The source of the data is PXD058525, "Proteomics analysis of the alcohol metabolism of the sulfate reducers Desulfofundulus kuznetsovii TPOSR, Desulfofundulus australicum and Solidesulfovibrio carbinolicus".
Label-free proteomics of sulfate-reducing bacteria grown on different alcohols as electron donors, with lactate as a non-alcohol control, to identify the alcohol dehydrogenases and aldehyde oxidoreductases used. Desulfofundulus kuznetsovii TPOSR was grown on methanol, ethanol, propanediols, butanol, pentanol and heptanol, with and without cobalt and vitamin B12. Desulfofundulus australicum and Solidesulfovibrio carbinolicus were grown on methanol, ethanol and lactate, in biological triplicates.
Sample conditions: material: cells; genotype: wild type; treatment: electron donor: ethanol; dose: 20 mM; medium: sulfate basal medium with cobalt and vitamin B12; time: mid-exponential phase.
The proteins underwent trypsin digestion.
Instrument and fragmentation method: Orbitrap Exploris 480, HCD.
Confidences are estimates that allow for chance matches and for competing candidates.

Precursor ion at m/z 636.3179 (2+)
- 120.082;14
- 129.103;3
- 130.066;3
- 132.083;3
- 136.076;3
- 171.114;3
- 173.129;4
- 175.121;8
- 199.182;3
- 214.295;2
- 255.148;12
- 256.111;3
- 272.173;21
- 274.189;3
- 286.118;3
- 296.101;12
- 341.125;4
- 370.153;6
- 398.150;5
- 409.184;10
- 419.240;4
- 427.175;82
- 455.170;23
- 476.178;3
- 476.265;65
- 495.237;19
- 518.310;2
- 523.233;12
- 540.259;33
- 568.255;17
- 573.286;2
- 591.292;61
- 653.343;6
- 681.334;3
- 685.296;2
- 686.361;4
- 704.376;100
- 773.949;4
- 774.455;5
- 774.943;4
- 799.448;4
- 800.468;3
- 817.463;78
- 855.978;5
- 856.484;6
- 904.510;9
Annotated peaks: y1 +R 175.121, y2 +P 272.173, y3 +F 419.240, y4 +G 476.265, y5 +D 591.292, y6 +L 704.376, y7 +L 817.463, b5 455.170, b6 +L 568.255, b7 +L 681.334, y2-17 255.148, y5-18 573.286, y6-18 686.361, y7-18 799.448, a5 427.175, a6 540.259, a7 653.343, internal-N(-nh3)GW 341.125, internal-GN(-nh3)GW 398.150, immonium F 120.082
Leading candidate: GGN(-nh3)GWLLDGFPR (55%) / another sequence or form (45%)
Measured neutral mass: 1270.621 Da